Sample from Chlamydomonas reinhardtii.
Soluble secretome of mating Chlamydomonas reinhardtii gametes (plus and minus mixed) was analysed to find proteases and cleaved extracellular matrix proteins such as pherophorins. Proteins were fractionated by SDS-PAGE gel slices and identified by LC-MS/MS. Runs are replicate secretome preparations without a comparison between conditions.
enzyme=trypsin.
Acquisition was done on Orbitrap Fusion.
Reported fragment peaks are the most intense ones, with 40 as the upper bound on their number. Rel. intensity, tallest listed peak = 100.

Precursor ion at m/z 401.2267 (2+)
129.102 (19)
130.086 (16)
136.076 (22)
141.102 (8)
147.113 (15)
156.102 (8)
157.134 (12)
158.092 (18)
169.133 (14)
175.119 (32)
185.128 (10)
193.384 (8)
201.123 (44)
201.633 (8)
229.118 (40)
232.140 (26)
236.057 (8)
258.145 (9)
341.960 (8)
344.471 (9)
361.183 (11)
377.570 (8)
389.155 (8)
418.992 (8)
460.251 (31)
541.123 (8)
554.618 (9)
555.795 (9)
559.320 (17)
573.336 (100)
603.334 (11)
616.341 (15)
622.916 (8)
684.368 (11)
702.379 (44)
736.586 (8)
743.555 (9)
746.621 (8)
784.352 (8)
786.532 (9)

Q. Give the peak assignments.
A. {"y1-NH3": 158.092, "y1": 175.119, "a2": 201.123, "b2": 229.118, "y2": 232.140, "y3": 361.183, "y4": 460.251, "y5": 573.336, "y6-H2O": 684.368, "y6": 702.379}

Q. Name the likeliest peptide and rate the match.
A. {"VELVEGR": "firm, 99%"}

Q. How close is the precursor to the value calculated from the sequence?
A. The error is -0.5 ppm relative to the theoretical m/z of 401.2269.